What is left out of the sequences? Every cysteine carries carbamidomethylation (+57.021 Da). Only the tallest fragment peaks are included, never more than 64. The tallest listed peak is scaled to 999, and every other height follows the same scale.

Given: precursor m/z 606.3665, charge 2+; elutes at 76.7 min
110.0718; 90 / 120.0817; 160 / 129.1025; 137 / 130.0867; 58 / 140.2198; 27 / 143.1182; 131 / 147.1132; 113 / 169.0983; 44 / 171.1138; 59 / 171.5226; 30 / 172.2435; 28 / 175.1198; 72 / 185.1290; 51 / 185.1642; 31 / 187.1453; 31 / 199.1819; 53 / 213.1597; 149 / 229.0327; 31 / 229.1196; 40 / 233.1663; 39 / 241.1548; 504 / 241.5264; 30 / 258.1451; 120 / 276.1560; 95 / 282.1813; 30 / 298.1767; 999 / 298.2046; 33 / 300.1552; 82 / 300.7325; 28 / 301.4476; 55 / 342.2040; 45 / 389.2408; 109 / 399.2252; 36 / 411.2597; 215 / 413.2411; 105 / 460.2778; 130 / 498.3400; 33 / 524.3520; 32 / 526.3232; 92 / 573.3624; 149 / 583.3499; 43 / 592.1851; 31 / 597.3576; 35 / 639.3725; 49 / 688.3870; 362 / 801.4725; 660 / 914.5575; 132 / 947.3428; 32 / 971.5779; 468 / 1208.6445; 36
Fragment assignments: y1 at 147.1132; y2 at 276.1560; y3 at 389.2408; y4 at 460.2778; y5 at 573.3624; y6 at 688.3870; y7 at 801.4725; y8 at 914.5575; y9 at 971.5779; b2 at 241.1548; b3 at 298.1767; b4 at 411.2597; b6 at 639.3725; y1-H2O at 129.1025; y1-NH3 at 130.0867; y2-H2O at 258.1451; a2 at 213.1597; parent-H2O^2 at 597.3576; internal GL-CO at 143.1182; internal GL at 171.1138; internal LA at 185.1290; internal LD at 229.1196; internal DLA at 300.1552; internal LLD at 342.2040; internal GLLD at 399.2252; internal LDLA at 413.2411
What it could be:
  [+27.9949]-LVGLLDLALEK (confidence 0.85)
PTMs: formylation on the N-terminus | Elemental formula: C56H98N12O17 | Intensity explained: 82% | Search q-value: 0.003 | Taxon: Danio rerio | Precursor neutral mass: 1210.718 Da | Stretches of unproven order: L1-V2

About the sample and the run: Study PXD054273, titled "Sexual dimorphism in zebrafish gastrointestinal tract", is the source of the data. Organism(s): Danio rerio. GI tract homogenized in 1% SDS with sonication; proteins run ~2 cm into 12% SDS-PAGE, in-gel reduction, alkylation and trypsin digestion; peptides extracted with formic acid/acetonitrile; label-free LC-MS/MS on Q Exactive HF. The sample: material: gastrointestinal tract. The digest was prepared with trypsin. MS/MS on Q Exactive HF, fragmentation by HCD.